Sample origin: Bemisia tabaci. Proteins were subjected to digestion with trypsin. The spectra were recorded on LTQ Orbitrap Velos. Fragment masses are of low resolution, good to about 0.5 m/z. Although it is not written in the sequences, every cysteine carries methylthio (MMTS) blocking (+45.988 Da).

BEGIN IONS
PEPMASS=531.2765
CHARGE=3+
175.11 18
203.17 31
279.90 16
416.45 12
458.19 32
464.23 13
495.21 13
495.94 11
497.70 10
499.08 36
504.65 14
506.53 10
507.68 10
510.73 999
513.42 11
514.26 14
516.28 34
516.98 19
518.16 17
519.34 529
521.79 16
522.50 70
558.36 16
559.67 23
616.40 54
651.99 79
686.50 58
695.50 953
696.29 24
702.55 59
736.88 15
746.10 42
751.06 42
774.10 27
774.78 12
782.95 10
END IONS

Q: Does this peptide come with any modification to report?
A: No.

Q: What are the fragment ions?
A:
- y10^2+, 559.67
- y11^2+ +L, 616.40
- y12^2+ +A, 651.99
- y13^2+ +S, 695.50
- y14^2+ +T, 746.10
- b2 +TT, 203.17

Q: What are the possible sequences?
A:
* TTSALESAKVDENVK | very high

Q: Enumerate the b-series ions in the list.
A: b2.

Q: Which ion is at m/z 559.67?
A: m/z 559.67 is y10^2+: the last 10 residues (ESAKVDENVK), charge 2+.

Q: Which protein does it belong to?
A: Uncharacterized protein (BEMITA_LOCUS3668, A0A9P0A4H1), residues 88 to 102.

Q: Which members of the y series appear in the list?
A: y10, y11, y12, y13 and y14.